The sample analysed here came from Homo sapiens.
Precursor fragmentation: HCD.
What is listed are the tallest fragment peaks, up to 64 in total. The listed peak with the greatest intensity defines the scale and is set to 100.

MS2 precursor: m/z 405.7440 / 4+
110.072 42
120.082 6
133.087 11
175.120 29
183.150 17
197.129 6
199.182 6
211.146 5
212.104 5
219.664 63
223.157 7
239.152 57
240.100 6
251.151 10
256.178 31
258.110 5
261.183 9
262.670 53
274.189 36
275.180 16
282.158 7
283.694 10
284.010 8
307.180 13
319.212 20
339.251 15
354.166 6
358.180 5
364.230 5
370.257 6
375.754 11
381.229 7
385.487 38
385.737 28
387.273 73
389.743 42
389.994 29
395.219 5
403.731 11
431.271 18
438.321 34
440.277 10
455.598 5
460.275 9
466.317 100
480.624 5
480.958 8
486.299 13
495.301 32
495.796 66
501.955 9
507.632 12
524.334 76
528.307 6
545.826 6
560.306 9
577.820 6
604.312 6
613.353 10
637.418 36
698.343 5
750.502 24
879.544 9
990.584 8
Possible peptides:
1. VRPIM(ox)QELLHIVR [99%]
Monoisotopic mass: 1618.9341 Da; Error: +7.9 ppm; Share of listed intensity explained: 74%; Cleavages seen: 11 of 12; Species: Homo sapiens; Stretches of unproven order: P3-I4
Assignments:
110.072 42 imm(H)
120.082 6 b2-NH3^2+
133.087 11 n/a
175.120 29 y1
183.150 17 internal PI-CO
197.129 6 n/a
199.182 6 n/a
211.146 5 internal PI
212.104 5 n/a
219.664 63 n/a
223.157 7 internal LH-CO
239.152 57 b2-NH3
240.100 6 internal QE-H2O
251.151 10 internal LH
256.178 31 b2
258.110 5 internal QE
261.183 9 n/a
262.670 53 y4^2+
274.189 36 y2
275.180 16 n/a
282.158 7 n/a
283.694 10 n/a
284.010 8 n/a
307.180 13 b5^2+
319.212 20 y5^2+
339.251 15 n/a
354.166 6 n/a
358.180 5 internal PIM(ox)
364.230 5 n/a
370.257 6 n/a
375.754 11 y6^2+
381.229 7 n/a
385.487 38 n/a
385.737 28 n/a
387.273 73 y3
389.743 42 precursor-CH4SO^4+
389.994 29 precursor-CH4SO^4+ 13C
395.219 5 n/a
403.731 11 n/a
431.271 18 y7-H2O^2+
438.321 34 a4
440.277 10 y7^2+
455.598 5 y11^3+
460.275 9 n/a
466.317 100 b4
480.624 5 n/a
480.958 8 n/a
486.299 13 n/a
495.301 32 y8-H2O^2+
495.796 66 y8-NH3^2+
501.955 9 n/a
507.632 12 y12^3+
524.334 76 y4
528.307 6 n/a
545.826 6 y9-CH4SO^2+
560.306 9 n/a
577.820 6 y9^2+
604.312 6 n/a
613.353 10 b5
637.418 36 y5
698.343 5 n/a
750.502 24 y6
879.544 9 y7
990.584 8 y8-NH3